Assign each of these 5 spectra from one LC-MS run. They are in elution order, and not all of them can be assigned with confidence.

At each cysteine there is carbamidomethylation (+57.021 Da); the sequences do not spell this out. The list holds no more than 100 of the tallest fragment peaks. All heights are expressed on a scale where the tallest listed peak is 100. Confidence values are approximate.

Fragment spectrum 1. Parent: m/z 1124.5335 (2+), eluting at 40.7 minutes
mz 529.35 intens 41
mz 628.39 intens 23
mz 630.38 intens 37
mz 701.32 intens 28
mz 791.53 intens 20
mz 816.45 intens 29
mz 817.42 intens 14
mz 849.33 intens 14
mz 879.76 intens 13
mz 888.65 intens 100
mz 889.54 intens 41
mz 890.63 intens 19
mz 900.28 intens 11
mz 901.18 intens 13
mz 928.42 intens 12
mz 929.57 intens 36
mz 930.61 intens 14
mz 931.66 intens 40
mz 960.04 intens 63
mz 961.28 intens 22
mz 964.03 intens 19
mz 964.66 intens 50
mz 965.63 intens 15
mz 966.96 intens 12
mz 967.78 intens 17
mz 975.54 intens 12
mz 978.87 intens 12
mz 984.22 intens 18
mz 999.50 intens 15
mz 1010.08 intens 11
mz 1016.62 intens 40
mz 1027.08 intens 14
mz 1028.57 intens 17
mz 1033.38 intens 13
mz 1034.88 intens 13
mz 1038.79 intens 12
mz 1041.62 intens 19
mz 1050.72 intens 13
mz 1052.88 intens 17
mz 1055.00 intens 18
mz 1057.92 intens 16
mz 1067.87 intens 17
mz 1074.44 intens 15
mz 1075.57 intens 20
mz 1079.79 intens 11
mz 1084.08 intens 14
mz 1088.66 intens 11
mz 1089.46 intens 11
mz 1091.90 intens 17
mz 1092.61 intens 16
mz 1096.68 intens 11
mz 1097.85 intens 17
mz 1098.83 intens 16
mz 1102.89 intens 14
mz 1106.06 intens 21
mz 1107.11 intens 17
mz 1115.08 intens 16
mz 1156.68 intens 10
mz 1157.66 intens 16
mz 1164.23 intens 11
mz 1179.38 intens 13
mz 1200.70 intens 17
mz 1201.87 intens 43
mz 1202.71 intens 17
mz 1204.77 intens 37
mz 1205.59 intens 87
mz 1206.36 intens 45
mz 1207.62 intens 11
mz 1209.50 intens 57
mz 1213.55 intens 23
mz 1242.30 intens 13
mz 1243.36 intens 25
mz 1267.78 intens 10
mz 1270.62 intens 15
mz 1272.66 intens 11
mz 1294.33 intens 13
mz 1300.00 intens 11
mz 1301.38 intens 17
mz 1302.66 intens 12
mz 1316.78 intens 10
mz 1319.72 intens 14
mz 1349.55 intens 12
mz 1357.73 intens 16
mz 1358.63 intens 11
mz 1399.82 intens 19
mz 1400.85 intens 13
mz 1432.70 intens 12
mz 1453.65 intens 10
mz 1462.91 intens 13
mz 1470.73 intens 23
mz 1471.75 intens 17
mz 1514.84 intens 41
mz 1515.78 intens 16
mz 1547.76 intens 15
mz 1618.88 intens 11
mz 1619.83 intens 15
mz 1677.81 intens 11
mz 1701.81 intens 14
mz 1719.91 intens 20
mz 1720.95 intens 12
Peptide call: TDLGPSYN[Deamidated]GWQVLDATPQER
Certainty: near certain
Modified residues: deamidation on N8
Formula: C98H146N26O35
Calculated mass: 2247.0444 Da
Precursor error: +3.6 ppm
Explained intensity: 30%
Matched peaks: 529.35 [y4]; 630.38 [y5]; 701.32 [y6]; 816.45 [y7]; 929.57 [y8]; 1028.57 [y9]; 1156.68 [y10]; 1399.82 [y12]; 1514.84 [y13]; 1677.81 [y14]; 931.66 [y16(2+)]; 960.04 [y17(2+)]; 1016.62 [y18(2+)]; 849.33 [b8]; 1092.61 [b10]; 1319.72 [b12]; 1432.70 [b13]; 1547.76 [b14]; 1618.88 [b15]; 1719.91 [b16]; 1302.66 [b12-NH3]; 1701.81 [b16-H2O]; 817.42 [y7 M+1]; 930.61 [y8 M+1]; 1400.85 [y12 M+1]; 1515.78 [y13 M+1]; 1720.95 [b16 M+1]

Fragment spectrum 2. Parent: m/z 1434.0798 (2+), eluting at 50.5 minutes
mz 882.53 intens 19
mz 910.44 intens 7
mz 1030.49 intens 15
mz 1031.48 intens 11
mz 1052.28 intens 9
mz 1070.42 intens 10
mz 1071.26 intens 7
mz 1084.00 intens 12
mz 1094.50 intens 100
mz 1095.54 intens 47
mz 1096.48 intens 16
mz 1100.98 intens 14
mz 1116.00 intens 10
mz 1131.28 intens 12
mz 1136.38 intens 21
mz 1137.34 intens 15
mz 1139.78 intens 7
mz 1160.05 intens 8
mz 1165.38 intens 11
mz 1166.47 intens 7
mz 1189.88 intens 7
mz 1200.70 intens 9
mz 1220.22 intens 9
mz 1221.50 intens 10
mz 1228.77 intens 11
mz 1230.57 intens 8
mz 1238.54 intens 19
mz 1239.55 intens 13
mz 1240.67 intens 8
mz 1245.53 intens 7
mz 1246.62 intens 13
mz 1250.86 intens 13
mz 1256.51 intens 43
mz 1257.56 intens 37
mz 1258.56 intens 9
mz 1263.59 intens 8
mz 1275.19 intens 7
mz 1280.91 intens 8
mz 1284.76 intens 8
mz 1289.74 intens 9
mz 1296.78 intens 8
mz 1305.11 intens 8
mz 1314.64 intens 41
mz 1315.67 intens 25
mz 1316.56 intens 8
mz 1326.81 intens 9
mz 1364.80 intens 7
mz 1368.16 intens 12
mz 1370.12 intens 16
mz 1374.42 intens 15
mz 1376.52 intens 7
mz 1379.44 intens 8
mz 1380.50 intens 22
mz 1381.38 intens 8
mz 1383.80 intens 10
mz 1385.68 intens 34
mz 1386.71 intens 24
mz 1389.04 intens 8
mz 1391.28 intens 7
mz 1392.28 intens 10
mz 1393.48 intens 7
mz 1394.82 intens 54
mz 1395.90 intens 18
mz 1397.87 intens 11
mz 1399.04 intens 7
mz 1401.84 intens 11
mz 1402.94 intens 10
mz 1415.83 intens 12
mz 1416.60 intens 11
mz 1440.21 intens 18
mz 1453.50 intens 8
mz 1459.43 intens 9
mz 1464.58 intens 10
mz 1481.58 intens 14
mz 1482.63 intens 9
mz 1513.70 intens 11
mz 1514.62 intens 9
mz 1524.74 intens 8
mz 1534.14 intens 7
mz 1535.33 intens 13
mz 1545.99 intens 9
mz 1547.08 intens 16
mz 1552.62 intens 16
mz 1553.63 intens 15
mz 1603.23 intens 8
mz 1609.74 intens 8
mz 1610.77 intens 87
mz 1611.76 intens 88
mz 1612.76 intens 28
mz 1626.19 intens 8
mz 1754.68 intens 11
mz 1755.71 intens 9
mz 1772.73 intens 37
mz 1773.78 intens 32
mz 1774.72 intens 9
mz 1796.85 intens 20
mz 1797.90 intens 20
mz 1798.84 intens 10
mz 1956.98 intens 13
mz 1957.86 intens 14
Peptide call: DGSDYEGWCWPGAAGYPDFTNPTM[Oxidation]R via the M+1 peak
Certainty: likely
Competing matches: DGSDYEGWCWPGAAGYPDFTNP[Oxidation]TMR via the M+1 peak (long shot)
The doubt is over which residue is modified.
Matched peaks, assuming the first: 882.53 [y7]; 1094.50 [y9]; 1314.64 [y11]; 1385.68 [y12]; 1513.70 [y14]; 1610.77 [y15]; 1796.85 [y16]; 1956.98 [y17]; 1246.62 [y21(2+)]; 910.44 [b8]; 1070.42 [b9]; 1256.51 [b10]; 1481.58 [b13]; 1552.62 [b14]; 1609.74 [b15]; 1772.73 [b16]; 1238.54 [b10-H2O]; 1754.68 [b16-H2O]; 1071.26 [b9 M+1]; 1095.54 [y9 M+1]; 1315.67 [y11 M+1]; 1386.71 [y12 M+1]; 1482.63 [b13 M+1]; 1514.62 [y14 M+1]; 1553.63 [b14 M+1]; 1611.76 [y15 M+1]; 1755.71 [b16-H2O M+1]; 1773.78 [b16 M+1]; 1797.90 [y16 M+1]; 1957.86 [y17 M+1]

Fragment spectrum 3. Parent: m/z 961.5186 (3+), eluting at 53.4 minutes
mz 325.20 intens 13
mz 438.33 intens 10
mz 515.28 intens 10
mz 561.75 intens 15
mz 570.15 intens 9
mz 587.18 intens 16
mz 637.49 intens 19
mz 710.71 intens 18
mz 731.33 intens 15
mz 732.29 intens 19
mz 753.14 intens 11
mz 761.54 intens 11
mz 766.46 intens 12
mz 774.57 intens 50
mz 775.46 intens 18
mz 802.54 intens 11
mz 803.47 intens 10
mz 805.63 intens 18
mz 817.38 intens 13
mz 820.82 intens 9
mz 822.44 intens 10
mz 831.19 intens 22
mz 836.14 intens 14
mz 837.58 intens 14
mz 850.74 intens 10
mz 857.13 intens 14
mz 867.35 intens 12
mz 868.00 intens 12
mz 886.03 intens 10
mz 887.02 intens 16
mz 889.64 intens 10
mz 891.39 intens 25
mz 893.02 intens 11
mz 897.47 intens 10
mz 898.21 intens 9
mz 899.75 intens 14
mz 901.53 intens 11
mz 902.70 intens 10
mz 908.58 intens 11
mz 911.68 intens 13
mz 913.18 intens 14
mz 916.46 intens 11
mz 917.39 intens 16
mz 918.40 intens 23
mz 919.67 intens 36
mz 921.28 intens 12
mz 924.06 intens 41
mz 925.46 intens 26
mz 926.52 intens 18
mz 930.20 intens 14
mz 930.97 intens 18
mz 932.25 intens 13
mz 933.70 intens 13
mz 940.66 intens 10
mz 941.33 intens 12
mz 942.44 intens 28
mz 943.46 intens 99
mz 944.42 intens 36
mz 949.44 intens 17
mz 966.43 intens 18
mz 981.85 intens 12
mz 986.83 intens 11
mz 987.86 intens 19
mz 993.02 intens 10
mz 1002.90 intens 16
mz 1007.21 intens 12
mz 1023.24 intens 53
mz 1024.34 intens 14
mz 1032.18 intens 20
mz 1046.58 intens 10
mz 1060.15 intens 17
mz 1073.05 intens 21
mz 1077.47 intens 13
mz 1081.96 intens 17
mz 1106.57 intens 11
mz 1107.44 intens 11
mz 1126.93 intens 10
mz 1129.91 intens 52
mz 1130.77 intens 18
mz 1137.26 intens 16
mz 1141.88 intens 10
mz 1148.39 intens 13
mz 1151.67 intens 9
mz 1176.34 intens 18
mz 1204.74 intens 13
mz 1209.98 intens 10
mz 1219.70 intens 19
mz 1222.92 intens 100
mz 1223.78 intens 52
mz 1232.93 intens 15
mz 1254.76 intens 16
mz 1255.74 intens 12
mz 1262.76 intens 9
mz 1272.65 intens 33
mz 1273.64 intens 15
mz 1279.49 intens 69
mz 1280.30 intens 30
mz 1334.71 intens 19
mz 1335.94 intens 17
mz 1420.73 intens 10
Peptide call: NPILWNVADVVIKFPEEDAPSTVLSK via the M+1 peak
Certainty: near certain
Modified residues: none
Formula: C133H209N31O40
Calculated mass: 2880.5273 Da
Explained intensity: 30%
Matched peaks: 731.33 [y7]; 802.54 [y8]; 917.39 [y9]; 1046.58 [y10]; 1272.65 [y12]; 774.57 [y14(2+)]; 831.19 [y15(2+)]; 930.20 [y17(2+)]; 1023.24 [y19(2+)]; 1129.91 [y21(2+)]; 1222.92 [y22(2+)]; 1279.49 [y23(2+)]; 325.20 [b3]; 438.33 [b4]; 837.58 [b7]; 908.58 [b8]; 1334.71 [b12]; 805.63 [b14(2+)]; 918.40 [b16(2+)]; 1273.64 [y12 M+1]

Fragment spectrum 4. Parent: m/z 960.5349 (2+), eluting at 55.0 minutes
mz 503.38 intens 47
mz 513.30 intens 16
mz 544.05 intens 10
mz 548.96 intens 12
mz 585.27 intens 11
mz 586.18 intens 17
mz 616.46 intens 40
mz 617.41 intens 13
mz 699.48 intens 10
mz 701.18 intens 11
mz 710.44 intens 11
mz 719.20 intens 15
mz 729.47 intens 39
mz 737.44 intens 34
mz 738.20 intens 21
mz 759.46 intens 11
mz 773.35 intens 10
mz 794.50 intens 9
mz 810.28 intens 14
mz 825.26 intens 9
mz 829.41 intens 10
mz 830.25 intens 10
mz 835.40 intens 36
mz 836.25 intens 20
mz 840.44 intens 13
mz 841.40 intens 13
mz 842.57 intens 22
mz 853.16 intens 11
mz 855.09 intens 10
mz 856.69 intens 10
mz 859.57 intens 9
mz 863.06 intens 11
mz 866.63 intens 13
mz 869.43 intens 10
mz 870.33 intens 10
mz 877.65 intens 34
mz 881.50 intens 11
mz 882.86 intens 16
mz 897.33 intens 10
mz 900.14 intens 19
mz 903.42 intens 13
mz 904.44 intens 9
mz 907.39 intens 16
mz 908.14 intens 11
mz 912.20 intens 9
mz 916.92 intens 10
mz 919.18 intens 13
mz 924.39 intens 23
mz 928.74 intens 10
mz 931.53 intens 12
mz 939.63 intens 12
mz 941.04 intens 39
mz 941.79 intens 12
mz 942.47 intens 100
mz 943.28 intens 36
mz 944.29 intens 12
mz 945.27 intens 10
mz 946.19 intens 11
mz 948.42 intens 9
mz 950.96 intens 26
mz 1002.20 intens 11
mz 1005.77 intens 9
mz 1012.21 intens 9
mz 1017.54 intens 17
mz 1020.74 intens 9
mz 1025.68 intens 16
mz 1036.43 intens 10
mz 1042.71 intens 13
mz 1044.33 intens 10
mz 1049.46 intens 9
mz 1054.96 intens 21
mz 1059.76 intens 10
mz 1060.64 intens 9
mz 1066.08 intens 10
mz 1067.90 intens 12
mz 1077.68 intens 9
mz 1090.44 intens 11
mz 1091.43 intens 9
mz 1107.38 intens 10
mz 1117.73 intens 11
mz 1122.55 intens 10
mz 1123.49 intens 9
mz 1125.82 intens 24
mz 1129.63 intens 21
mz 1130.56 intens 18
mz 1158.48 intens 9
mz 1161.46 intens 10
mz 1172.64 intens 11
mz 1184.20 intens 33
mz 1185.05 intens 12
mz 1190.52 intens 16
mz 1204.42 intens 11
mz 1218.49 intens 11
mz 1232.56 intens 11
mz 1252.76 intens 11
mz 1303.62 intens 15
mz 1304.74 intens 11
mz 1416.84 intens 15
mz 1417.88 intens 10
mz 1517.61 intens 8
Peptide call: GFTLNDAASSLLIITQVR via the M+1 peak
Certainty: near certain
Modified residues: none
Formula: C85H143N23O27
Calculated mass: 1918.0524 Da
Explained intensity: 17%
Matched peaks: 503.38 [y4]; 616.46 [y5]; 729.47 [y6]; 842.57 [y7]; 1042.71 [y9]; 877.65 [b9]; 1416.84 [b14]; 1025.68 [y9-NH3]; 773.35 [b8-NH3]; 1172.64 [b12-H2O]; 617.41 [y5 M+1]; 1417.88 [b14 M+1]

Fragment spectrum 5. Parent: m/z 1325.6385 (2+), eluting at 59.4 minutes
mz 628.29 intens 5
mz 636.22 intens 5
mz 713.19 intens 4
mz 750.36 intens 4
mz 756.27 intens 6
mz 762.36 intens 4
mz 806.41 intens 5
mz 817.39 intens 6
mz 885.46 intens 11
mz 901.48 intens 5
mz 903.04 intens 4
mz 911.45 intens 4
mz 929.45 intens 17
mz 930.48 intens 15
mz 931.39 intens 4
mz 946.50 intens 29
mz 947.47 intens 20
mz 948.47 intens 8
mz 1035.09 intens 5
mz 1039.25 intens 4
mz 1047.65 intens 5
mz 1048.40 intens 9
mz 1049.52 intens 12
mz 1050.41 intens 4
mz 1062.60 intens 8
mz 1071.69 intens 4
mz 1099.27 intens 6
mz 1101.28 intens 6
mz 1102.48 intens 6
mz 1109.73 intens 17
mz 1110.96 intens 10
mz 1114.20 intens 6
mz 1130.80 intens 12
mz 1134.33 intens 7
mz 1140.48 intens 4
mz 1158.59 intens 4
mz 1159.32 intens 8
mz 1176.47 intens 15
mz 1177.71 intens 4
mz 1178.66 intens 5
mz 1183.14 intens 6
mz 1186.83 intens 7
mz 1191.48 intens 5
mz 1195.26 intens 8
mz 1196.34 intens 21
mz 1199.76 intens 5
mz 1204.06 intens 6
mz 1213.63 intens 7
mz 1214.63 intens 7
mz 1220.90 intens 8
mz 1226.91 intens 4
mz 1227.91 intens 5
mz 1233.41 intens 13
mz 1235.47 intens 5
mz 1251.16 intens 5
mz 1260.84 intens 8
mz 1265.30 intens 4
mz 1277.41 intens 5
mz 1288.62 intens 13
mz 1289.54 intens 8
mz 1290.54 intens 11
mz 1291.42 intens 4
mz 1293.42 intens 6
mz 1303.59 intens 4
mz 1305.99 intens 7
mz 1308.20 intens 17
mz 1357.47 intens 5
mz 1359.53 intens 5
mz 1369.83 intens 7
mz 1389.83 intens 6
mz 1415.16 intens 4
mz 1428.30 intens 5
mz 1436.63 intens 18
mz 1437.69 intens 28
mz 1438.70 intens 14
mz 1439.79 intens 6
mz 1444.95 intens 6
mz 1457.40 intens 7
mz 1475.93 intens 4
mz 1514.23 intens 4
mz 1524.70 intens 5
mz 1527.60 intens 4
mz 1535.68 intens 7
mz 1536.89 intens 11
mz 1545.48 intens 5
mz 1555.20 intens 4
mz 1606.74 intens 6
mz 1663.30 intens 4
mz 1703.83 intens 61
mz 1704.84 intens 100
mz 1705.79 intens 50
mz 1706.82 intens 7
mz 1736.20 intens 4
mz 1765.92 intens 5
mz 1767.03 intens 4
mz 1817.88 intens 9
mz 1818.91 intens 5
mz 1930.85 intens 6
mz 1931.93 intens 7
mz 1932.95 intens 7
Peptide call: ALYEELN[Deamidated]LPAVFLQYEEDSYSR
Certainty: toss-up
Competing matches: ALYEELNLPAVFLQYEEDSYSR via the M+1 peak (long shot)
Either deamidation, or the instrument picked a heavier isotope.
Matched peaks, assuming the first: 756.27 [y6]; 885.46 [y7]; 1048.40 [y8]; 1176.47 [y9]; 1289.54 [y10]; 1436.63 [y11]; 1535.68 [y12]; 1606.74 [y13]; 1703.83 [y14]; 1290.54 [y21(2+)]; 947.47 [b8]; 1214.63 [b11]; 1765.92 [b15]; 817.39 [b7-NH3]; 929.45 [b8-H2O]; 806.41 [a7]; 948.47 [b8 M+1]; 1767.03 [b15 M+1]

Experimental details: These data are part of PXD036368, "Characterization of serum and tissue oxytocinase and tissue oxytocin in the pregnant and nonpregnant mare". The sample was obtained from Equus caballus. Peptides were generated by digestion with trypsin. Data were collected on Orbitrap Fusion. MS2 resolution: low (0.5 m/z tolerance).